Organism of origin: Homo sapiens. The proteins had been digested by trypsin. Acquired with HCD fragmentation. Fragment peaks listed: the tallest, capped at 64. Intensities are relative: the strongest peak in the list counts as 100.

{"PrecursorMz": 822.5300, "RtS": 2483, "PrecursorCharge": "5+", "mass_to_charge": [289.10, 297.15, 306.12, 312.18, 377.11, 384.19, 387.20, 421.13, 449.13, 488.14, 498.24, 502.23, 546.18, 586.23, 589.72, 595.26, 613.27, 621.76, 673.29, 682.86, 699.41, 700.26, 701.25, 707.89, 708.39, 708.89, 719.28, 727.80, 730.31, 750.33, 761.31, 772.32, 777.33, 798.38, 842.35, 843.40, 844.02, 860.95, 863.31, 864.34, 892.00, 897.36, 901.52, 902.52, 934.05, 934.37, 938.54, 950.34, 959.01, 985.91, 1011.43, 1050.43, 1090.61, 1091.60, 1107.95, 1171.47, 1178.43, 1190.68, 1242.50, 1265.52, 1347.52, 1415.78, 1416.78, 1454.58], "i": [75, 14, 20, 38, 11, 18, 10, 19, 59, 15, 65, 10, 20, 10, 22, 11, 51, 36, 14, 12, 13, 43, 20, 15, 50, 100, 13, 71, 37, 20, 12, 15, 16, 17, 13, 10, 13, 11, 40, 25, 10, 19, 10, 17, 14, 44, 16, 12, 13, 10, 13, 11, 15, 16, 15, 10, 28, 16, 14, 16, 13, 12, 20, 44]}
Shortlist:
#1 C[Carbamidomethyl]GAC[Carbamidomethyl]PPGYSGNGIQC[Carbamidomethyl]TDVDEC[Carbamidomethyl]KEVPDAC[Carbamidomethyl]FNHN[Deamidated]GEHR (confidence 99%)
Elemental formula: C165H246N52O62S5
Monoisotopic mass: 4107.6299 Da
Precursor mass error: -4.0 ppm
Neutral mass: 4107.614 Da
Stretches of unproven order: C1-A3, P6-G7, G10-G12, I13-Q14, T16-V18, C21-E23, P25-D26, F29-N30, G33-E34, H35-R36
Fragment ions: 312.18 y2, 498.24 y4, 613.27 y5, 750.33 y6, 1011.43 y8, 1171.47 y9, 586.23 y9++, 1242.50 y10, 621.76 y10++, 1454.58 y12, 727.80 y12++, 777.33 y13++, 985.91 y16++, 1050.43 y17++, 1107.95 y18++, 1265.52 y21++, 844.02 y21+++, 897.36 y22+++, 289.10 b3, 449.13 b4, 546.18 b5, 700.26 b7, 863.31 b8, 950.34 b9, 1178.43 b12, 595.26 y5-H2O, 719.28 y12-NH3++, 421.13 a4, 377.11 internal C[Carbamidomethyl]TD, 502.23 internal PPGYS